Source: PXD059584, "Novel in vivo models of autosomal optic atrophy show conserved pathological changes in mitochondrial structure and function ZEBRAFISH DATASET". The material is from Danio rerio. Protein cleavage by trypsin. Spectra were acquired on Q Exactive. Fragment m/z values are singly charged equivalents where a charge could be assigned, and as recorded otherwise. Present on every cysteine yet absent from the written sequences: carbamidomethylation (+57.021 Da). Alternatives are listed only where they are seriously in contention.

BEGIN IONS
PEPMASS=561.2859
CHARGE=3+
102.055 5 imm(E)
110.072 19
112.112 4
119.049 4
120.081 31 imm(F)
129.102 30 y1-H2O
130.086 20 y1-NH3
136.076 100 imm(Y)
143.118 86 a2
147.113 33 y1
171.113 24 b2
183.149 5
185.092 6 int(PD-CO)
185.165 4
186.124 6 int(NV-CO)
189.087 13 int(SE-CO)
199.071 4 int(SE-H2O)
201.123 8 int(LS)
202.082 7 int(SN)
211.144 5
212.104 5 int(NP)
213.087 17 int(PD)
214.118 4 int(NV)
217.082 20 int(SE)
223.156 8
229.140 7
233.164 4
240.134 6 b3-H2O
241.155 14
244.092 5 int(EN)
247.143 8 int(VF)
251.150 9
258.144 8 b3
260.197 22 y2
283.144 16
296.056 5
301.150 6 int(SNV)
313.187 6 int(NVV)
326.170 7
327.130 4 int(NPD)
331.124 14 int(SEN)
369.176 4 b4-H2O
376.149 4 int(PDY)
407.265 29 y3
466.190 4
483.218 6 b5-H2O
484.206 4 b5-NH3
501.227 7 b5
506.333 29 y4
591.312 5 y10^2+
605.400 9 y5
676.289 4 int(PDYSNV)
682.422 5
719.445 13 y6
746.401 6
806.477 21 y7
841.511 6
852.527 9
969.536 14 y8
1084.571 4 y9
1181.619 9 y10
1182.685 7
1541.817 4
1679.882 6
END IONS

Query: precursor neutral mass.
A neutral mass of 1680.836 Da follows from (m/z − 1.00728) × 3.

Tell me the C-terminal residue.
The residue is lysine (K).

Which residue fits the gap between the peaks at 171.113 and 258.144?
gap=87.031; residue=serine (S); residue mass=87.032

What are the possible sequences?
GLSENPDYSNVVFLK
Estimated confidence: 0.99
Could also be: -

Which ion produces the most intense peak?
Peak at m/z 136.076, assigned imm(Y): the immonium ion of tyrosine.

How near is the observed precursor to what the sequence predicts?
Error 0.0 ppm vs. calculated m/z 561.2859.

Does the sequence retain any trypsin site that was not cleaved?
Count: 0.

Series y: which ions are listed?
y1, y2, y3, y4, y5, y6, y7, y8, y9 and y10.